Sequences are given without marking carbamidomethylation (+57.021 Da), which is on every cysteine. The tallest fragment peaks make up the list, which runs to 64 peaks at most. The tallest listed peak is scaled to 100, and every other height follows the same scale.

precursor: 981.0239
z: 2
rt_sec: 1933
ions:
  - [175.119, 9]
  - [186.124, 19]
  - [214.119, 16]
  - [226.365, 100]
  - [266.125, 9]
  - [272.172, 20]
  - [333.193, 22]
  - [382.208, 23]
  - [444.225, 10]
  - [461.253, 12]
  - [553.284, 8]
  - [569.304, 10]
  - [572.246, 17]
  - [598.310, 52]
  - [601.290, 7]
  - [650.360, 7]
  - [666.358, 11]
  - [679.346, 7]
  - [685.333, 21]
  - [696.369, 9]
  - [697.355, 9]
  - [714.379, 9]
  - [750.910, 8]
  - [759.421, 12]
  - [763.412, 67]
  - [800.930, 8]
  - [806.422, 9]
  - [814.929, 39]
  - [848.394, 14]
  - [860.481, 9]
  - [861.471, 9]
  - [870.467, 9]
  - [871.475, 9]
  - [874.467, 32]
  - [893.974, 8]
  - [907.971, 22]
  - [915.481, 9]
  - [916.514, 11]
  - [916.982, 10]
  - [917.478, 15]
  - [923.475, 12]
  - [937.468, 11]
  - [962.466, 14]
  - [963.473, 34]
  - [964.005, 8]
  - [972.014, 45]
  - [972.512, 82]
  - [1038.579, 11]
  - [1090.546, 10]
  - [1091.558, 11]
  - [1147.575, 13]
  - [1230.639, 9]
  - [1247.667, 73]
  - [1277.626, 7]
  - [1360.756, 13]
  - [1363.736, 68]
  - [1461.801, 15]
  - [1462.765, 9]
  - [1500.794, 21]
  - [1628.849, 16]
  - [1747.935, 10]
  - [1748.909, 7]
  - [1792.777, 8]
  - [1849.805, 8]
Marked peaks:
- 333.19: y2 +WK
- 461.25: y3 +Q
- 598.31: y4 +H
- 923.48: y7 +PLD
- 1247.67: y10 +PAR
- 1360.76: y11 +L
- 1461.80: y12 +T
- 1747.94: y15 +GTQ
- 874.47: y15++
- 214.12: b2 +NV
- 601.29: b6
- 714.38: b7 +L
- 1038.58: b10 +PAR
- 1363.74: b13 +PLD
- 1500.79: b14 +H
- 1628.85: b15 +Q
- 814.93: b15++
- 907.97: b16++ +W
- 444.23: y3-NH3
- 1230.64: y10-NH3
- 915.48: y16-NH3++
- 696.37: b7-H2O
- 697.36: b7-NH3
- 806.42: b15-NH3++
- 186.12: a2
- 972.01: parent-H2O++
- 972.51: parent-NH3++
- 266.13: internal HQ
- 650.36: internal PARPLD
Possible peptides:
#1 NVGTQTLPARPLDHQWK [99%]
Molecular formula: C87H137N27O25 | Monoisotopic mass: 1960.0279 Da | Bond coverage: 9 of 16 | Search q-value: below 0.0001 | Taxon: Homo sapiens

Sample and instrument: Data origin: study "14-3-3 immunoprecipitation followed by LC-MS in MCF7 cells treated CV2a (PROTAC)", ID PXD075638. Species sampled: Homo sapiens. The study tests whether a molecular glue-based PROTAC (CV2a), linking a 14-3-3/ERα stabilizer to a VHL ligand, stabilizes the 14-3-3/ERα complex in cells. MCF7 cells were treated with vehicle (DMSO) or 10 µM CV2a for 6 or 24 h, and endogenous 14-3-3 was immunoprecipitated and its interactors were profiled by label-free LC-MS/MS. Recorded for this sample: strain: MCF7; material: cells; extract: pan-14-3-3 immunoprecipitation. The proteins had been digested by trypsin. Mass spectrometer: Orbitrap Exploris 480. Fragmentation method: HCD.